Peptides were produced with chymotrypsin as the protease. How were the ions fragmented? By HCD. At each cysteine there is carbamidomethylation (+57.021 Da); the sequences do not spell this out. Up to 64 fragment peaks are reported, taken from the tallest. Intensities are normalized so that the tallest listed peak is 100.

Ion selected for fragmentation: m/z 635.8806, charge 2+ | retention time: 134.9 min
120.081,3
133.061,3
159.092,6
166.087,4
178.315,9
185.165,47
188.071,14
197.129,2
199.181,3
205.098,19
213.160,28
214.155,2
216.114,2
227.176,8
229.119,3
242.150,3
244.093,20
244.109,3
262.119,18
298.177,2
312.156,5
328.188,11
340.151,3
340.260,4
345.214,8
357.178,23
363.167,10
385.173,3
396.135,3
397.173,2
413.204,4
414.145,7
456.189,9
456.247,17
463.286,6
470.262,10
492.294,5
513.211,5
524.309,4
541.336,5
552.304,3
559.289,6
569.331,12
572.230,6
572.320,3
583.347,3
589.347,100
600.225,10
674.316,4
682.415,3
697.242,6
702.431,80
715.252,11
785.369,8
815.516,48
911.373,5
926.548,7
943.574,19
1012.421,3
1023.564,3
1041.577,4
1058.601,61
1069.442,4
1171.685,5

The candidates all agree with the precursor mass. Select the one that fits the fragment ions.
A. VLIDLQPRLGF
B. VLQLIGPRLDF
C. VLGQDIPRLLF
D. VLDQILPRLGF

D; VLDQILPRLGF. Matched b and y fragment ions: 7 for A, 4 for B, 4 for C and 13 for D.

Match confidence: 99%
Fragment annotation:
- 120.081: F immonium
- 166.087: y1
- 185.165: a2
- 199.181: internal IL-CO
- 205.098: y2-H2O
- 213.160: b2
- 214.155: internal QI-CO
- 227.176: internal IL
- 229.119: internal LD
- 242.150: internal QI
- 244.093: internal DQ
- 328.188: b3
- 357.178: internal LDQ
- 456.247: b4
- 470.262: internal LDQI
- 492.294: y4
- 541.336: a5
- 552.304: b5-NH3
- 569.331: b5
- 572.320: y5-NH3
- 589.347: y5
- 682.415: b6
- 702.431: y6
- 815.516: y7
- 926.548: y8-NH3
- 943.574: y8
- 1041.577: y9-NH3
- 1058.601: y9
- 1171.685: y10